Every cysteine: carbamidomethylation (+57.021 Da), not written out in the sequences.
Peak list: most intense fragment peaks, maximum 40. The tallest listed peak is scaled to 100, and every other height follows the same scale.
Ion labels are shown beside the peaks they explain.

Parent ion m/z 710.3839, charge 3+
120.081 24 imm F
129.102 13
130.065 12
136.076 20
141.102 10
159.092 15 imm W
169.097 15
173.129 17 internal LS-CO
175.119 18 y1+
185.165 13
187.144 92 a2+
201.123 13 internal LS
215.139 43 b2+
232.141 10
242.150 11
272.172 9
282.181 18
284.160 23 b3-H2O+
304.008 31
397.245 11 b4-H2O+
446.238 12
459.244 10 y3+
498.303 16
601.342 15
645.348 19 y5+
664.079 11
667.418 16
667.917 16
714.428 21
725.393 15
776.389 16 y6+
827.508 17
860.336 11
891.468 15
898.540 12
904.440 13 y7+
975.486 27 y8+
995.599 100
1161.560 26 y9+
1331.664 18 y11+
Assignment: TLSLLAAQGLWAQMSVFHR (99%)
Calculated mass: 2128.1252 Da
Precursor error: +2.2 ppm
Cleavages seen: 9 of 18
Protein: NACHT, LRR and PYD domains-containing protein 7 (NLRP7, Q8WX94)
Measured neutral mass: 2128.130 Da
Order taken from the database: T1-L2, S3-Q8, G9-L10, S15-V16, F17-H18

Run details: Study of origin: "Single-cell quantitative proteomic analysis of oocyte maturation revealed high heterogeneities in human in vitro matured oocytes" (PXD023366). The sample was obtained from Homo sapiens. Conditions of this sample: material: oocyte (single cell); time: metaphase II; treatment: in vivo maturation. Proteins were cut into peptides with trypsin. Run on Q Exactive HF, fragmented with HCD.